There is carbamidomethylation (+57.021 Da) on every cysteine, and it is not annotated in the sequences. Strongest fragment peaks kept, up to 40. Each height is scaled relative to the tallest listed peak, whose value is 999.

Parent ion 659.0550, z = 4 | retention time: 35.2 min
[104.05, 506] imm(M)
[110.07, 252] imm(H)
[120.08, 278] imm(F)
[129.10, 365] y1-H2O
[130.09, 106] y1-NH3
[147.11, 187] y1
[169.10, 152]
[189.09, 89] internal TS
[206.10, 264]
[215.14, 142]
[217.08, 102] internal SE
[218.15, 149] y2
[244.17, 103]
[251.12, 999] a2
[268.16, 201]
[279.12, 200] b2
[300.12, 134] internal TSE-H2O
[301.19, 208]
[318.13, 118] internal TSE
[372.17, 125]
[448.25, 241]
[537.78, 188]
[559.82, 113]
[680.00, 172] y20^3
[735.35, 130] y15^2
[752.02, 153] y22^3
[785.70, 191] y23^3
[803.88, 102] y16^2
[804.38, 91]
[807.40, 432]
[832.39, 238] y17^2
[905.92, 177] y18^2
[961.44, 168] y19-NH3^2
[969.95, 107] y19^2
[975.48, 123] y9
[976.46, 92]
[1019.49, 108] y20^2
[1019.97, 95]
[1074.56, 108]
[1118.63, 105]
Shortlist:
#1 MFTSEVQFGHAGASAHNDQETAVAK | 90%
Chemical formula: C112H169N33O39S | Calculated mass: 2632.1976 Da | Precursor error: -2.5 ppm | From protein: ATP-citrate synthase (LOC116302957, A0A6P8IMK3) | Residues: 739-763 | Measured neutral mass: 2632.191 Da | Order not fixed by the main ion series: M1-F2, S4-E5, A11-H16, N17-V23

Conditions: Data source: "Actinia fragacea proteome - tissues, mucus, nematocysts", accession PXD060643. The sample material stems from Actinia fragacea. Cleavage enzyme: trypsin. The instrument was Q Exactive HF.